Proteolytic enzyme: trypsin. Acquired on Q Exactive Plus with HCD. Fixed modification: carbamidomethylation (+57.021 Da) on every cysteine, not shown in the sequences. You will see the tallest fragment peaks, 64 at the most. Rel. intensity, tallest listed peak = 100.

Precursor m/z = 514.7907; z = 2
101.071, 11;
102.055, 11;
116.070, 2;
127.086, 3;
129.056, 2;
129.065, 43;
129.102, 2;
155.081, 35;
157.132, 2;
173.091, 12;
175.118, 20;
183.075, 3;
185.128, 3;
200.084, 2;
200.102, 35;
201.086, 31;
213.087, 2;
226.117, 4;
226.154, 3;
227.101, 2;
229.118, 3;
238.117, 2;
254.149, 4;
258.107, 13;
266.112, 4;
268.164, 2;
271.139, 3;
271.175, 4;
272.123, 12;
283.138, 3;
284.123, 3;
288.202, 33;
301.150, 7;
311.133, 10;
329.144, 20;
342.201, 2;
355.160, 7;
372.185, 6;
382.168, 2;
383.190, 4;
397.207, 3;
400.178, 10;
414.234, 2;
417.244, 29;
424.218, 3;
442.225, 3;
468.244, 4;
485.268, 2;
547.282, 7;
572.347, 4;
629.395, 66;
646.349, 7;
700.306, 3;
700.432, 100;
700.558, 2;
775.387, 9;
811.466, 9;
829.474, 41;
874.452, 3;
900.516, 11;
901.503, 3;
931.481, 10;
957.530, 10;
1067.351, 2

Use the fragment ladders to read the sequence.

The precursor is at m/z 514.7907, its charge is 2+, and its neutral mass is 1027.567 Da.

y series read C-terminus first; origin at water plus a proton (19.018):
y1 175.118: +156.100 = R
y2 288.202: +113.084 = L/I
y3 417.244: +129.042 = E
y5 629.395: +212.151 = a gap consistent with L/I + V
y6 700.432: +71.037 = A
y7 829.474: +129.042 = E
y8 900.516: +71.042 = A
y9 957.530: +57.014 = G
From the last y ion up to MH+: 71.04 = A

b series, N-terminal residue first, counted from a proton (1.007):
b 129.065: +128.058 = a gap consistent with Q, or A + G
b 200.102: +71.037 = A
b 329.144: +129.042 = E
b 400.178: +71.034 = A

Putting the steps together: AGAEA(212.151 Da)ELR. This is not a full sequence. I and L are not distinguished.

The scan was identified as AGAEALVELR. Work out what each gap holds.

- LV: calculated 212.152, observed 212.151
The whole peptide comes to 1027.566 Da, against 1027.567 measured.

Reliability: high, 99%
Peak annotations: a2 (101.071); imm(E) (102.055); b2 (129.065); internal-AL-28 (157.132); internal-AE-28 (173.091); y1 (175.118); internal-AE-18 (183.075); internal-AL (185.128); b3 (200.102); internal-AE (201.086); internal-VE (229.118); internal-GAE (258.107); y2-17 (271.175); internal-AEA (272.123); y2 (288.202); a4 (301.150); b4-18 (311.133); b4 (329.144); internal-LVE (342.201); a5 (372.185); b5-18 (382.168); b5 (400.178); y3 (417.244); y5 (629.395); y6 (700.432); y7-18 (811.466); y7 (829.474); y8 (900.516); y9 (957.530)